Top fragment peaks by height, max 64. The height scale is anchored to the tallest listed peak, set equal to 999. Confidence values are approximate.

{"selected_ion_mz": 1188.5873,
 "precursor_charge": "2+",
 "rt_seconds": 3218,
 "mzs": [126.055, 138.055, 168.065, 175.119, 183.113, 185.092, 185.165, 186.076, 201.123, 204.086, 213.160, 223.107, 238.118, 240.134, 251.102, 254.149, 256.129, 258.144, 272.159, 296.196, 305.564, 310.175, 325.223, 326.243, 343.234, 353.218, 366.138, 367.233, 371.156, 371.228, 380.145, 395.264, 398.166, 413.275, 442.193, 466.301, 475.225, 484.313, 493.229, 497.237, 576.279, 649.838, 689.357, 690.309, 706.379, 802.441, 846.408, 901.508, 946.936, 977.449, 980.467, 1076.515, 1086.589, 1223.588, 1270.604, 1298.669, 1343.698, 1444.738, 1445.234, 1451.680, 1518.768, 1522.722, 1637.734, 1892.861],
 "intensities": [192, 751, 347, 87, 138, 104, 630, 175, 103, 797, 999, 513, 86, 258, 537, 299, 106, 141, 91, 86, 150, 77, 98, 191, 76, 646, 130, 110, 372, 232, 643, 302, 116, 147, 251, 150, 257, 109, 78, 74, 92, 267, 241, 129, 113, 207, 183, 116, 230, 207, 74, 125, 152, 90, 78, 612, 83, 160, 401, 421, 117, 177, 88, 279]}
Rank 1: VIISAPSADAPMFVMGVNHEKY
Estimated confidence: very strong, 99%
Calculated mass: 2375.1654 Da; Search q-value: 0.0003; Precursor neutral mass: 2375.160 Da; Cleavage: one end was not made by the enzyme; Order taken from the database: V1-I2, P6-A8, P11-M12, G16-N18, H19-E20, K21-Y22
Fragment ions:
185.165: a2
213.160: b2
238.118: int. SAP-H2O
254.149: int. ISA-H2O
256.129: int. SAP
272.159: int. ISA
310.175: y2
326.243: b3
371.156: int. PSAD
395.264: b4-H2O
413.275: b4
442.193: int. PSADA
466.301: b5-H2O
484.313: b5
576.279: y4
846.408: y7
946.936: y17 2+
977.449: y8
1076.515: y9
1223.588: y10
1451.680: y12
1522.722: y13
1637.734: y14
1892.861: y17

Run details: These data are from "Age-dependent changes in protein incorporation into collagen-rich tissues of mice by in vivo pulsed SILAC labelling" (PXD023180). Organism of origin: Mus musculus. Enzymatic digestion was performed using trypsin. Note that fragmentation was by HCD.